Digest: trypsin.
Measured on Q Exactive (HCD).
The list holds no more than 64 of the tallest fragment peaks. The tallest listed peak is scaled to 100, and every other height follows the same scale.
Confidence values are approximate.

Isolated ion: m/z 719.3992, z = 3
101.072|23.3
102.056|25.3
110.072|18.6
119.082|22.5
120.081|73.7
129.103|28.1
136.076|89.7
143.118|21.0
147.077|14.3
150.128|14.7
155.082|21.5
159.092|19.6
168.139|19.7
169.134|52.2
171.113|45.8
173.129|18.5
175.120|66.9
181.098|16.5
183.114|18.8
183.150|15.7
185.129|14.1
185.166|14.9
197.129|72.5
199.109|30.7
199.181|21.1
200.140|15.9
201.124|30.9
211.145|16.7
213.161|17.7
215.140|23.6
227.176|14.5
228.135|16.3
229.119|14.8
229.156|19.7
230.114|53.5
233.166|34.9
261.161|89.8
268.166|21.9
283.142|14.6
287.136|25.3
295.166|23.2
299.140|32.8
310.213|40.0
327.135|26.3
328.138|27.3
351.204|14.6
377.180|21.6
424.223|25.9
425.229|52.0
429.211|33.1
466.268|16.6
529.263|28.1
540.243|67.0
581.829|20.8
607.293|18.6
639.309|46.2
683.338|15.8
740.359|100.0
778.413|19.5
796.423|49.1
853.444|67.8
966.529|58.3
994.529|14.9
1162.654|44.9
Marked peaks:
y1	175.12
y3	377.18
y4	540.24
y5	639.31
y6	740.36
y7	853.44
y8	966.53
y10	1162.65
y10^2	581.83
b2	230.11
b3	287.14
b5	529.26
b7	683.34
b8	796.42
b10	994.53
b8-H2O	778.41
internal PGL	268.17
internal PVI	310.21
internal PGLPT	466.27
immonium Q	101.07
immonium E	102.06
immonium Y	136.08
Proposed peptides:
- TQGLEPGLPTPVIITVYSDR: leaning
- TQGIEPGLPTPVIITVYSDR: doubtful